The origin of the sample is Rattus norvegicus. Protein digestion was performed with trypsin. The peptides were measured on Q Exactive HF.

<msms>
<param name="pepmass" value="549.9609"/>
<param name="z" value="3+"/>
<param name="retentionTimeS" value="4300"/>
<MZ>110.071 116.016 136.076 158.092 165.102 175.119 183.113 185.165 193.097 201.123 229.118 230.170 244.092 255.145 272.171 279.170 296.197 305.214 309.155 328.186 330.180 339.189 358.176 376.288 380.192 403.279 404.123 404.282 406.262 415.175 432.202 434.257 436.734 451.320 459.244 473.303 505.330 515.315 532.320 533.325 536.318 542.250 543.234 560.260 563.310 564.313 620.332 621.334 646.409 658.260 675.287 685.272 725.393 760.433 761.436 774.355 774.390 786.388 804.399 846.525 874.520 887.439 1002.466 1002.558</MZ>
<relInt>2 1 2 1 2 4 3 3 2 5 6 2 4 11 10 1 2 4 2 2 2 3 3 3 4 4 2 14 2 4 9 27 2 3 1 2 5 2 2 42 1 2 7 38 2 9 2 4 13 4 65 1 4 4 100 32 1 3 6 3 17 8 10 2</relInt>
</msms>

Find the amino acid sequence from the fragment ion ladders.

With a charge of 3+, the precursor at m/z 549.9609 amounts to 1646.861 Da as a neutral molecule.

y ladder (C-terminus first), start = water + proton (19.018):
y1 175.119: +156.101 = R
y2 272.171: +97.052 = P
y3 432.202: +160.031 = C(+57.02)
y4 560.260: +128.058 = Q
y5 675.287: +115.027 = D
y6 774.355: +99.068 = V
y7 887.439: +113.084 = L/I
y8 1002.466: +115.027 = D
Remainder from the last y ion to MH+: 645.40 = a gap, not read here

b ions in order from the N-terminus, measured from a proton (1.007):
b1 434.257: +433.250 = E with the terminal +304.21
b2 533.325: +99.068 = V
b3 646.409: +113.084 = L/I
b4 761.436: +115.027 = D
b5 874.520: +113.084 = L/I

The spectrum is assigned to [TMTpro]-EVLDLVDQC[Carbamidomethyl]PR, calculated mass 1646.862 Da. The steps do not tell L from I, so the letters chosen there are not shown by the ladders.

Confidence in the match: 99%
Peaks accounted for: b4+ (761.44), y5+ (675.29), b2+ (533.33), y4+ (560.26), y6+ (774.36), b1+ (434.26), b5+ (874.52), b3+ (646.41), y2-NH3+ (255.15), y8+ (1002.47), y2+ (272.17), y3+ (432.20), y7+ (887.44), y4-NH3+ (543.23), internal-LD (229.12), a2+ (505.33), internal-LD-CO (201.12), y1+ (175.12), y3-NH3+ (415.18), y5-NH3+ (658.26), whole tag (305.21), internal-DQ (244.09), a5+ (846.53), y4-H2O+ (542.25), a1+ (406.26), internal-VLD (328.19), internal-DQC[Carbamidomethyl] (404.12), b2-H2O+ (515.32), y1-NH3+ (158.09)